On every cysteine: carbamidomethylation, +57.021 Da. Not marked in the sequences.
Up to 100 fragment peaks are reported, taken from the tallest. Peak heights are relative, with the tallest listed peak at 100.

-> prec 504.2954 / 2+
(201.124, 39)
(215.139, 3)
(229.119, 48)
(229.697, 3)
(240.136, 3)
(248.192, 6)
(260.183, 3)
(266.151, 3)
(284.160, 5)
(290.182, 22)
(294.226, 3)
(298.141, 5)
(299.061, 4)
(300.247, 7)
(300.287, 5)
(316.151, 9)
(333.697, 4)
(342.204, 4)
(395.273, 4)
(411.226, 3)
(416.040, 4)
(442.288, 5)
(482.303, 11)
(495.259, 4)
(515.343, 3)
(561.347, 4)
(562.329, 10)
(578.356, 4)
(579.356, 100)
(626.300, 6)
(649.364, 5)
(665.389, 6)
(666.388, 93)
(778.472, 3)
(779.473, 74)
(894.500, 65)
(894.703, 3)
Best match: IDISPSTLR(+6)
Match confidence: 0.99
Close rivals: -
Modifications: a heavy SILAC label on R9 | Error: +0.8 ppm | Explained intensity: 87% | Backbone bonds with an ion: 7 of 8 | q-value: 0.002 | Neutral mass: 1006.576 Da | Stretches of unproven order: L8-R9
Fragment matches:
  294.23 y2
  395.27 y3
  482.30 y4
  579.36 y5
  290.18 y5++
  666.39 y6
  333.70 y6++
  779.47 y7
  894.50 y8
  229.12 b2
  342.20 b3
  561.35 y5-H2O
  562.33 y5-NH3
  649.36 y6-NH3
  411.23 b4-H2O
  201.12 a2
  215.14 int. TL
  298.14 int. DIS-H2O
  316.15 int. DIS

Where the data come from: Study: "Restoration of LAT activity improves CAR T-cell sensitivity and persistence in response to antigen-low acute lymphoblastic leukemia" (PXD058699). The material is from Homo sapiens. Sample details: strain: Jurkat (CD22BBz CAR clone) co-incubated with NALM6; material: cells; time: 15 min co-incubation; extract: phosphopeptides (TiO2 and Fe-NTA enrichment); fraction: high pH fraction 5. The sample was digested using trypsin. Spectra were acquired by HCD fragmentation; the instrument was Q Exactive HF-X.